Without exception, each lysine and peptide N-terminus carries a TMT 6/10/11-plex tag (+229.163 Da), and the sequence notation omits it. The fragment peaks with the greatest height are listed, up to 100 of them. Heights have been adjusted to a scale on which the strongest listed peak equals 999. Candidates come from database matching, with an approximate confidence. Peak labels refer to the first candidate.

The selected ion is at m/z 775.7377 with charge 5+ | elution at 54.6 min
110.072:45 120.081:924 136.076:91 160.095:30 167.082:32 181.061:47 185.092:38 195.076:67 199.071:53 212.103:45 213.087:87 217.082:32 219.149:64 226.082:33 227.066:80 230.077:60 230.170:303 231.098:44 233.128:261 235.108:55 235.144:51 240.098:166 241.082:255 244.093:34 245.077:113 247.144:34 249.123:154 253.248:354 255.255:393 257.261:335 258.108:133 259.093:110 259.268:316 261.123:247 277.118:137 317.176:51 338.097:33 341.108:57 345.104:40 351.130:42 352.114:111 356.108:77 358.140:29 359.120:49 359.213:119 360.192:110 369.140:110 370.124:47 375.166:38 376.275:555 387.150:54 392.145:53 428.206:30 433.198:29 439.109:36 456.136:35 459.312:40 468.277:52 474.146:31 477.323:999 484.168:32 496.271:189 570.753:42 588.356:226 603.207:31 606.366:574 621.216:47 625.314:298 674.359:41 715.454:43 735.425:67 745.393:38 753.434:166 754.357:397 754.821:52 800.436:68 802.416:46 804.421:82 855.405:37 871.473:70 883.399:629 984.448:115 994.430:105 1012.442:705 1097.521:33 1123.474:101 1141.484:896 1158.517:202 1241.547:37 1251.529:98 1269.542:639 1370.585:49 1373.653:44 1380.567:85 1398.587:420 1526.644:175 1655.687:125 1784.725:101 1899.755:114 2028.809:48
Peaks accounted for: imm H at 110.072, imm F at 120.081, imm Y at 136.076, int(NP) at 212.103, int(ET-H2O) at 213.087, int(ED-CO) at 217.082, int(VF-CO) at 219.149, int(EN-H2O) at 226.082, int(ED-H2O) at 227.066, int(DN) at 230.077, cleaved tag at 230.170, int(ET) at 231.098, int(PY-CO) at 233.128, int(EQ-H2O) at 240.098, int(EE-H2O) at 241.082, int(EN) at 244.093, int(ED) at 245.077, int(VF) at 247.144, int(FE-CO) at 249.123, int(EQ) at 258.108, int(EE) at 259.093, int(PY) at 261.123, int(FE) at 277.118, int(DEN-H2O) at 341.108, int(DND) at 345.104, int(DEN) at 359.120, b(1) at 359.213, int(PYV) at 360.192, int(EEQ-H2O) at 369.140, int(NPY) at 375.166, y(1) at 376.275, int(EEQ) at 387.150, int(FED) at 392.145, b(5)-H2O++ at 433.198, y(2)-H2O at 459.312, a(2) at 468.277, int(EDND) at 474.146, y(2) at 477.323, b(2) at 496.271, y(3)-H2O at 588.356, y(3) at 606.366, b(3) at 625.314, y(4)-H2O at 735.425, y(4) at 753.434, b(4) at 754.357, b(10)-H2O++ at 754.821, a(5) at 855.405, b(5) at 883.399, a(6) at 984.448, b(6)-H2O at 994.430, b(6) at 1012.442, y(7) at 1097.521, b(7)-H2O at 1123.474, b(7) at 1141.484, a(8) at 1241.547, b(8) at 1269.542, a(9) at 1370.585, y(9) at 1373.653, b(9)-H2O at 1380.567, b(9) at 1398.587, b(10) at 1526.644, b(11) at 1655.687, b(12) at 1784.725, b(13) at 1899.755, b(14) at 2028.809
Leading candidate: EHEEEEEQEQEEDENPYVFEDNDFETK (99%)
Calculated monoisotopic mass: 3873.6543 Da | Mass error: -0.6 ppm | Intensity explained: 80% | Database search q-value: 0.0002 | Order taken from the database: N15-V18, F19-E20, D21-D23

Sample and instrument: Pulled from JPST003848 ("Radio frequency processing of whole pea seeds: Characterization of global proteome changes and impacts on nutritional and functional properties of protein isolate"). The sample material stems from Lathyrus oleraceus subsp. oleraceus. Recorded for this sample: material: seed protein isolate. The proteins had been digested by trypsin. Instrument: Q Exactive.